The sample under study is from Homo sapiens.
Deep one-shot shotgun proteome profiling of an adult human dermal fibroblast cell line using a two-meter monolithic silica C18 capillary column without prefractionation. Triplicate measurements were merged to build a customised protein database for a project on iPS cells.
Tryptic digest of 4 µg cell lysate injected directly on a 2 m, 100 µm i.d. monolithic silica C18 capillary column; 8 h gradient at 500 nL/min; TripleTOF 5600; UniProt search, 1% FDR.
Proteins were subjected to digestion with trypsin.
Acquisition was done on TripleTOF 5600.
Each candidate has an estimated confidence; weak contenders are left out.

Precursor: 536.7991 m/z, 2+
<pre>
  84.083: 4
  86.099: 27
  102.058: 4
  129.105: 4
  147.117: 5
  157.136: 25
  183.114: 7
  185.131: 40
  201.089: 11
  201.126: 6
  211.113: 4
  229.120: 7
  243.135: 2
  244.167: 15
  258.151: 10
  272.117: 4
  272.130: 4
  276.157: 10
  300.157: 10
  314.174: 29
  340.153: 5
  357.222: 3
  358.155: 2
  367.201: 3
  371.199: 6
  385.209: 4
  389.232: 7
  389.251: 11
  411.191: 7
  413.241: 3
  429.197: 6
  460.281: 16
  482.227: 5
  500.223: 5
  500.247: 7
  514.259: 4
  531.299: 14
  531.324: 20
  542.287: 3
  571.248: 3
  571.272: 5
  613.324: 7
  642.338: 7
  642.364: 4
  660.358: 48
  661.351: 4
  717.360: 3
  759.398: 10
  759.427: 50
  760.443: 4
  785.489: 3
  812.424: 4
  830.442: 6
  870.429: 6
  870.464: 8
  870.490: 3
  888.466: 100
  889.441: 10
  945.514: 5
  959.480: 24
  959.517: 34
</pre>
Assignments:
y1: 147.117
y2: 276.157
y4: 460.281
y5: 531.324
y6: 660.358
y7: 759.427
y8: 888.466
y9: 959.517
b2: 185.131
b3: 314.174
b4: 413.241
b5: 542.287
b6: 613.324
y2-H2O: 258.151
y6-H2O: 642.338
y8-H2O: 870.464
a2: 157.136
int AE: 201.089
int EV-CO: 201.126
int EV: 229.120
int LE: 243.135
int AEV: 300.157
int VEAA: 371.199
int EAAL: 385.209
immonium K-NH3: 84.083
immonium L/I: 86.099
Top candidate: LAEVEAALEK (confident, 99%)
PTMs: none; Formula: C47H81N11O17; Monoisotopic mass: 1071.5812 Da; Explained intensity: 69%; Backbone bonds with an ion: 8 of 9; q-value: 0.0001; Observed mass: 1071.584 Da; Order not shown by the fragments: A7-L8